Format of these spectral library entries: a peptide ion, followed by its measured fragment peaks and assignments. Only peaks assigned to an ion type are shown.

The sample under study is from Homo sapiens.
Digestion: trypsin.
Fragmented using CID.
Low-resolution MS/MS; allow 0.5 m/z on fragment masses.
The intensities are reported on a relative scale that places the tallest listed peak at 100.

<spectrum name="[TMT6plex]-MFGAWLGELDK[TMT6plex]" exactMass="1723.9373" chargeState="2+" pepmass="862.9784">
<MZ>333.27 361.25 376.21 377.17 491.37 508.26 565.27 604.48 608.27 636.23 733.34 790.48 822.28 823.28 853.95 903.46 935.40 936.40 992.41 1089.54 1121.56 1160.59 1217.89 1234.63 1349.71 1350.87 1364.76</MZ>
<RelativeIntensity>9 21 100 14 18 20 25 36 13 49 54 83 46 13 33 48 47 11 32 35 31 11 41 12 84 22 30</RelativeIntensity>
<assignment>"a1" "b1" "y1" "y1 13C" "y2" "b2" "b3" "y3" "a4" "b4" "y4" "y5" "b5" "b5 13C" "p-H2O²⁺" "y6" "b6" "b6 13C" "b7" "y7" "b8" "y8" "y9" "b9" "b10" "b10 13C" "y10"</assignment>
</spectrum>
Posterior probability: 99%

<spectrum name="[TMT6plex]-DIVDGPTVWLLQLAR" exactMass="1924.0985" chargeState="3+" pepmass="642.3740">
<MZ>245.98 359.07 450.13 487.20 488.11 499.62 504.75 529.18 541.17 557.19 597.88 600.40 606.77 663.43 672.32 713.26 714.13 719.76 840.67 876.07 899.38 900.35 909.31 1026.49 1027.46</MZ>
<RelativeIntensity>19 38 7 66 20 14 100 9 12 8 18 73 49 44 8 32 12 58 54 26 66 20 18 25 15</RelativeIntensity>
<assignment>"y2" "y3" "y7²⁺" "y4" "y4 13C" "y8²⁺" "b8-H2O²⁺" "a3" "y9-H2O²⁺" "b3" "b9-H2O²⁺" "y5" "b9²⁺" "b10²⁺" "b4" "y6" "y6 13C" "b11²⁺" "b13²⁺" "b14²⁺" "y7" "y7 13C" "b7-H2O" "b8" "b8 13C"</assignment>
</spectrum>
Posterior probability: 99%

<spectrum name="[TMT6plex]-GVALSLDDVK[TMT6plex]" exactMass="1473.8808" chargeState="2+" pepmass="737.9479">
<MZ>287.16 358.20 376.22 377.11 386.21 429.33 457.23 475.26 476.28 542.26 570.24 571.18 590.27 591.37 639.34 657.22 658.29 688.36 728.94 752.53 818.31 885.40 886.51 905.33 906.45 1000.54 1018.53 1019.50 1089.53 1090.73 1099.68</MZ>
<RelativeIntensity>9 10 30 4 16 4 26 100 8 5 24 4 47 6 4 16 6 3 32 4 11 42 8 29 5 93 14 4 18 4 14</RelativeIntensity>
<assignment>"b1" "a2 or y1-H2O" "y1" "y1 13C" "b2" "a3" "b3" "y2" "y2 13C" "a4" "b4" "b4 13C" "y3" "y3 13C" "b5-H2O" "b5" "b5 13C" "y4-NH3" "p-H2O²⁺" "b6-H2O" "y5" "b7" "b7 13C" "y6" "y6 13C" "b8" "y7" "y7 13C" "y8" "y8 13C" "b9"</assignment>
</spectrum>
Posterior probability: 99%

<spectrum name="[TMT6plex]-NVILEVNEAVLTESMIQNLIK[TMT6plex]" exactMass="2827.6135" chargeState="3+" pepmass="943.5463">
<MZ>376.27 377.25 489.35 490.30 556.29 602.34 603.35 606.48 656.11 669.30 712.72 716.33 717.36 754.18 763.15 798.33 818.70 844.47 845.45 862.05 871.16 897.42 898.40 927.59 957.51 958.65 993.51 1088.56 1089.58 1114.59 1170.36 1175.58 1176.67 1211.58 1310.64 1311.63 1423.81</MZ>
<RelativeIntensity>100 21 40 10 8 11 5 17 30 8 24 26 13 17 20 10 26 22 10 19 10 11 8 14 15 8 24 7 5 25 19 9 6 5 26 24 10</RelativeIntensity>
<assignment>"y1" "y1 13C" "y2" "y2 13C" "b3" "y3" "y3 13C" "b9²⁺" "b10²⁺" "b4" "b11²⁺" "y4" "y4 13C" "b12-H2O²⁺" "b12²⁺" "b5" "b13-H2O²⁺" "y5" "y5 13C" "b14-H2O²⁺" "b14²⁺" "b6" "b6 13C" "b15-H2O²⁺" "y6" "y6 13C" "b7-H2O or b16²⁺" "y7" "y7 13C" "b18²⁺" "b19²⁺" "y8" "y8 13C" "b9" "b10" "b10 13C" "b11"</assignment>
</spectrum>
Posterior probability: 99%

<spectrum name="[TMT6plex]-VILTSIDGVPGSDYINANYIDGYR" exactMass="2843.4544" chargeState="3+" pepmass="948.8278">
<MZ>395.08 510.11 511.11 555.36 564.57 623.15 656.30 743.31 786.24 850.38 856.41 859.69 900.22 901.24 937.44 1028.40 1029.44 1085.41 1086.43 1099.54 1111.52 1127.59 1198.63 1717.83</MZ>
<RelativeIntensity>6 10 4 5 10 9 4 5 4 6 4 100 10 6 12 12 9 15 11 3 6 69 4 10</RelativeIntensity>
<assignment>"y3" "y4" "y4 13C" "b3" "b9²⁺" "y5" "b4" "b5" "y6" "y15-H2O²⁺" "b6" "y15²⁺" "y7" "y7 13C" "y17²⁺ or b16²⁺" "b8" "b8 13C" "y9" "y9 13C" "a9" "b19²⁺" "b9" "y10" "y15"</assignment>
</spectrum>
Posterior probability: 99%